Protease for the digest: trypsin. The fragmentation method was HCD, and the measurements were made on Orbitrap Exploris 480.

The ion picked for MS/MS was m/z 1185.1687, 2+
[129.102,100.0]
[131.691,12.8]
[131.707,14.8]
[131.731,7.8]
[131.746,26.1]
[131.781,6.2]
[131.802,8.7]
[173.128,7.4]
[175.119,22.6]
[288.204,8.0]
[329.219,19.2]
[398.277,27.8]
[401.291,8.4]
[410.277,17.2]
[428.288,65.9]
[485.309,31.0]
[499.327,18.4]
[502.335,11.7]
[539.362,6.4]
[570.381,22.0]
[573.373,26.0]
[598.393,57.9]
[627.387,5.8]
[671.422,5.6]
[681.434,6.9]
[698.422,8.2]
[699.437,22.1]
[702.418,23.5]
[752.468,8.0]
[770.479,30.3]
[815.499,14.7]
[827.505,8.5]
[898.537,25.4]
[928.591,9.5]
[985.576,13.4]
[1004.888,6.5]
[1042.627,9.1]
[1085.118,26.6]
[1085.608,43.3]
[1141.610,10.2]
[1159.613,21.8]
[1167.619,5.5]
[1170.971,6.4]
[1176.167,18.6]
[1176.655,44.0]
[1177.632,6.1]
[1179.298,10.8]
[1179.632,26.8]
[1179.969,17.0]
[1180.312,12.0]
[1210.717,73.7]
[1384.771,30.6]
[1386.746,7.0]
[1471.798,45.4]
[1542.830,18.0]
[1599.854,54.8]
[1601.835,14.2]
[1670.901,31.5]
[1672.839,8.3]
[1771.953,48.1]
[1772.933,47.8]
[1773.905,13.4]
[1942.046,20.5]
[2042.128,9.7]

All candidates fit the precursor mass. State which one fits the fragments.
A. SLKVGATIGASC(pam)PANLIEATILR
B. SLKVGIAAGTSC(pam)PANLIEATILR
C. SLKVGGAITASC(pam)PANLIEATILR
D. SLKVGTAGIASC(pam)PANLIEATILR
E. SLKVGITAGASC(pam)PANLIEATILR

The answer is E. The b and y ion matches total 24 for A, 22 for B, 22 for C, 22 for D and 28 for E.

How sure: probable, 90%
What each peak is: a_2 (173.128), y_1 (175.119), y_2 (288.204), b_3 (329.219), int(LKVG) (398.277), y_3 (401.291), b_4-H2O (410.277), b_4 (428.288), b_5 (485.309), y_4 (502.335), y_5 (573.373), b_6 (598.393), b_7-H2O (681.434), b_7 (699.437), y_6 (702.418), b_8-H2O (752.468), b_8 (770.479), y_7 (815.499), b_9 (827.505), b_10 (898.537), y_8 (928.591), b_11 (985.576), y_9 (1042.627), y_21 2+ (1085.118), b_12-H2O (1141.610), b_12 (1159.613), p-H2O 2+ (1176.167), p-NH3 2+ (1176.655), y_11 (1210.717), y_12 (1384.771), y_13 (1471.798), y_14 (1542.830), y_15 (1599.854), y_16 (1670.901), y_17 (1771.953), y_19 (1942.046)